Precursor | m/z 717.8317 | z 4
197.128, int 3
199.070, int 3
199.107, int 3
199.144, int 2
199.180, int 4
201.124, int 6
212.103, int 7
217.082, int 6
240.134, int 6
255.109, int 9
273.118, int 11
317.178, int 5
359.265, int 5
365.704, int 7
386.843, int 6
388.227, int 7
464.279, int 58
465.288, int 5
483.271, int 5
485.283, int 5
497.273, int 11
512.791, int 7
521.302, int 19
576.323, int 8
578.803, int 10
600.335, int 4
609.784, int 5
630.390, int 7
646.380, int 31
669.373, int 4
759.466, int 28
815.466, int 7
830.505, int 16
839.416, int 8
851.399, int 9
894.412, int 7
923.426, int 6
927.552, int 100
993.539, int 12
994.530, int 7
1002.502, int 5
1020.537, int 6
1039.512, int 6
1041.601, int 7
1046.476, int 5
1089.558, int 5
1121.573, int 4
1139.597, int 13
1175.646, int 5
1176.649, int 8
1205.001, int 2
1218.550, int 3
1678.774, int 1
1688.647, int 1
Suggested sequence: TSEDDIMYHVKYDDYPEHGVDIVK, probability 60%
Peak labels: y3 (359.265); y9^2+ (497.273); y10^2+ (578.803); y6 (630.390); y14^2+ (839.416); y9 (993.539)

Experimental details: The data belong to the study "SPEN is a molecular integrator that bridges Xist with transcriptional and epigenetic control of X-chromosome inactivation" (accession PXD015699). Sample: Mus musculus. Experimental condition: material: nuclear extract; extract: GFP-trap immunoprecipitate. The protease here was trypsin. Fragmentation by HCD; spectra measured on Q Exactive HF-X.